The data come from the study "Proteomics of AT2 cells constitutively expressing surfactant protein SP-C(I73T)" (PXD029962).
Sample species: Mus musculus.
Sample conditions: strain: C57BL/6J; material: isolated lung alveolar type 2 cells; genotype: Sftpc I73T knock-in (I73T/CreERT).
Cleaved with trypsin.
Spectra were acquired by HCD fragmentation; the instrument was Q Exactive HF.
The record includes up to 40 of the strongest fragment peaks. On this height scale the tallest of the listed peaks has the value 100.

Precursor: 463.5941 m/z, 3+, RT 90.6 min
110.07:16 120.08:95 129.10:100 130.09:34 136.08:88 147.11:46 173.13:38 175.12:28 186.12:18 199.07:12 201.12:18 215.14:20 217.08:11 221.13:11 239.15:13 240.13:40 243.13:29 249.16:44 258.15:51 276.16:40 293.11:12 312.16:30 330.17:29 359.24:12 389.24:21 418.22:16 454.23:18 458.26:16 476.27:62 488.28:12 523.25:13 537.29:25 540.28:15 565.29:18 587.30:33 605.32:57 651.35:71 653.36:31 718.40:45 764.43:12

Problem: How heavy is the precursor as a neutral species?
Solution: M = (m/z − 1.00728) × 3 = 1387.760 Da.

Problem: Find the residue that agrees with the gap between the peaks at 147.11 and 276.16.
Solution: The residue matching the gap of 129.05 is glutamate (E), residue mass 129.04.

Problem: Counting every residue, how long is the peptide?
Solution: Length: 12 residues.

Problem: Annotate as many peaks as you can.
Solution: y1-H2O 129.10, y1-NH3 130.09, y1 147.11, internal SL-CO 173.13, internal ES-H2O 199.07, internal SL 201.12, internal LE-CO 215.14, internal ES 217.08, b2-H2O 239.15, b2-NH3 240.13, internal LE 243.13, y2-H2O 258.15, y2 276.16, internal LES-H2O 312.16, internal LES 330.17, y3 389.24, b4-NH3 454.23, y4-H2O 458.26, y4 476.27, b5-H2O 540.28, y5-H2O 587.30, y5 605.32, b6-H2O 653.36, y6 718.40

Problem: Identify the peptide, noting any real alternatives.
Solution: QKVDSLLESLEK (0.99)
Likely co-fragmented peptide: YLYEIAR (2+), giving y1 175.12, y3 359.24, y4 488.28, y5 651.35, y6 764.43